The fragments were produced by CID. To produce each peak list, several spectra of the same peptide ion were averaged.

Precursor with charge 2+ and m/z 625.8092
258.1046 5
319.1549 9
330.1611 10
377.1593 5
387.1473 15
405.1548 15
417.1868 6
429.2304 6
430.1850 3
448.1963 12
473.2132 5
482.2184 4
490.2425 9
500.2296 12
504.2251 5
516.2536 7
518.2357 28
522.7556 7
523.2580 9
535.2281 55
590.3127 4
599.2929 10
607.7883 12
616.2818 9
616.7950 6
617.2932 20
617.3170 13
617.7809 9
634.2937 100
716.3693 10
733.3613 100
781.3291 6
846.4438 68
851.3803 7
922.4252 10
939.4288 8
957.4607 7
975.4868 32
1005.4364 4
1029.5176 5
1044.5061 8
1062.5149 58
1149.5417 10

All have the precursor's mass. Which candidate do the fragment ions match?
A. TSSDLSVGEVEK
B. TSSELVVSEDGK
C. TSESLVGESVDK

Option: B; peptide: TSSELVVSEDGK.

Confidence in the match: 99%
Ion assignments: 258.1046 b3-H2O, 319.1549 y3, 330.1611 internal-SEL, 377.1593 a4, 387.1473 b4-H2O, 405.1548 b4, 417.1868 internal-SSEL, 429.2304 internal-SELV, 430.1850 y4-H2O, 448.1963 y4, 490.2425 a5, 500.2296 b5-H2O, 518.2357 b5, 522.7556 y10-H2O++, 535.2281 y5, 599.2929 b6-H2O, 616.2818 y6-H2O, 616.7950 parent-H2O++, 617.2932 parent-NH3++, 634.2937 y6, 716.3693 b7, 733.3613 y7, 846.4438 y8, 975.4868 y9, 1044.5061 y10-H2O, 1062.5149 y10, 1149.5417 y11